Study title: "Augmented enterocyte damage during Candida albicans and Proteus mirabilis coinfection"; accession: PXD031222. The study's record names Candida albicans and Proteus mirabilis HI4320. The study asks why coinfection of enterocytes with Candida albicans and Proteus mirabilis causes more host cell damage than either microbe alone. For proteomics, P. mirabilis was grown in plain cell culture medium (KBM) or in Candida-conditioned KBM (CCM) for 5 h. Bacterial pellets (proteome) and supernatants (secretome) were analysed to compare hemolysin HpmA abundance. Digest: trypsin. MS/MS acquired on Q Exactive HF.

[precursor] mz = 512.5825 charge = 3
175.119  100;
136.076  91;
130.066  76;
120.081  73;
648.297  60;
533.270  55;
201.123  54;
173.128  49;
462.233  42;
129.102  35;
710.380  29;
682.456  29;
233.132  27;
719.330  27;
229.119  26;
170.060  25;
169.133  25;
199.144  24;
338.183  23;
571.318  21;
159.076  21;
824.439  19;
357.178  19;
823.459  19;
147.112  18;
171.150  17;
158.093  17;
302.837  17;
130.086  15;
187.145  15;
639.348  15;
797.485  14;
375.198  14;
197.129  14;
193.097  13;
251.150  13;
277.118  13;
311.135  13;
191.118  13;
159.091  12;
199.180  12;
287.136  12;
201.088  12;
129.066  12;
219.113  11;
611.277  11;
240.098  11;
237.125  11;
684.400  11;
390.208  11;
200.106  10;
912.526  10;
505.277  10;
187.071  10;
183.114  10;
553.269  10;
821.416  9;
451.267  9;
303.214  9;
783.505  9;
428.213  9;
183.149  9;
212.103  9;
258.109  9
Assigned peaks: 175.119 is y1 +R | 375.198 is y3 +AE | 462.233 is y4 +S | 533.270 is y5 +A | 648.297 is y6 +D | 719.330 is y7 +A | 229.119 is b2 +VE | 357.178 is b3 +Q | 428.213 is b4 +A | 158.093 is y1-NH3 | 287.136 is y2-NH3 | 201.123 is a2 | 258.109 is int ADA | 120.081 is imm(F)
Candidate: VEQAFELADASAER - 99%
Calculated mass: 1534.7264 Da
Matched intensity: 36%
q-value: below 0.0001
Protein: Aconitate hydratase B (acnB, B4F0Y3)
Location: 589-602
Neutral mass: 1534.726 Da
Stretches of unproven order: V1-E2, F5-L7, A12-E13